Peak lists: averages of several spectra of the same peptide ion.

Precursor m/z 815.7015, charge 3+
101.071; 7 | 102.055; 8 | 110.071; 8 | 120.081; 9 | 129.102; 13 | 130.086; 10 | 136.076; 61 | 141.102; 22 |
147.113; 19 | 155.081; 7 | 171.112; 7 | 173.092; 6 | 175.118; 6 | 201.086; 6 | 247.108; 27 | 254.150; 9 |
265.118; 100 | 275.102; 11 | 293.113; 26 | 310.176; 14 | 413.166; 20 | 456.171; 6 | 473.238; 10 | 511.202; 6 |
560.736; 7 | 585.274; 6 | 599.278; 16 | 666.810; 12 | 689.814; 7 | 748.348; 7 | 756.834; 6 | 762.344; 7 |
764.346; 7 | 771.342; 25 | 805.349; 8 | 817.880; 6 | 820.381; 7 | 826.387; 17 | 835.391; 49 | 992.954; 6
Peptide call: EYAPAEDPGVVSVSEIYQYYK plus a potassium ion in place of a proton (+37.956 Da), site not determined (90%)
Protein match: Transaldolase B (talB, P0A870)
Position in protein: 194-214
Species: Escherichia coli
Assignments:
ion	m/z
immonium Q	101.071
a(1)	102.055
y(1)-H2O	129.102
y(1)-NH3	130.086
immonium Y	136.076
y(1)	147.113
int(PG)	155.081
int(PGV)	254.150
a(2)	265.118
b(2)-H2O	275.102
b(2)	293.113
y(2)	310.176
y(3)	473.238
y(17)++	992.954

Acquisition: The sample is from Escherichia coli. The experiment used HCD for fragmentation.